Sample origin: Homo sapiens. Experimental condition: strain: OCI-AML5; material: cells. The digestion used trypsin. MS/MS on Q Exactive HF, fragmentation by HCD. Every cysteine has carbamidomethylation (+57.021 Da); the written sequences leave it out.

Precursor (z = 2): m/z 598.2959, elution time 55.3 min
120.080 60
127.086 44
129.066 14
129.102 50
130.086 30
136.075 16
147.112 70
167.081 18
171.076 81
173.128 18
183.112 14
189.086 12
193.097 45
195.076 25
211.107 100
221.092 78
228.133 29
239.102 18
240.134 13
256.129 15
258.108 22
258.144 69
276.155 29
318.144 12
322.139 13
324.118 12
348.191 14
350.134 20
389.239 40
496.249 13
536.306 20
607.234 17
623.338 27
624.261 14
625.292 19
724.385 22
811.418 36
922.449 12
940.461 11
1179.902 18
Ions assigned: 147.112 y1, 276.155 y2, 389.239 y3, 536.306 y4, 623.338 y5, 724.385 y6, 811.418 y7, 940.461 y8, 256.129 b2, 129.102 y1-H2O, 130.086 y1-NH3, 258.144 y2-H2O, 922.449 y8-H2O, 239.102 b2-NH3, 127.086 a1, 228.133 a2, 171.076 int. ST-H2O, 189.086 int. ST, 348.191 int. SFL, 120.080 imm. F
Peptide call: (+26)-QTESTSFLEK
Reliability: more likely than not, 80%
Measured neutral mass: 1194.577 Da